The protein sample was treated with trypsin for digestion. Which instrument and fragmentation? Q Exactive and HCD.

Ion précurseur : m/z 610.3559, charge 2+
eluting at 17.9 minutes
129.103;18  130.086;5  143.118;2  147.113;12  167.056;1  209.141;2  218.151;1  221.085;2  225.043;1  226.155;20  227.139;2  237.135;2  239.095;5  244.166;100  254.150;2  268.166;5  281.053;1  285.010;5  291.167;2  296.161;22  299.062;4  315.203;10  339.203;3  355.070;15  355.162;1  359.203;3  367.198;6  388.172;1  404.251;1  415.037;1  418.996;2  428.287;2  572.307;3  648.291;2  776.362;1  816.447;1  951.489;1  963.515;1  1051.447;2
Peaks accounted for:
m/z 129.103: y1-H2O
m/z 130.086: y1-NH3
m/z 147.113: y1
m/z 291.167: y3
m/z 404.251: y4
m/z 963.515: y9
Best match: KKDTVMIISGK
Estimated confidence: 0.90
Chemical formula: C53H98N14O16S
Monoisotopic mass: 1218.7006 Da
Backbone bonds with an ion: 4 of 10
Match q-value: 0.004
Neutral mass: 1218.697 Da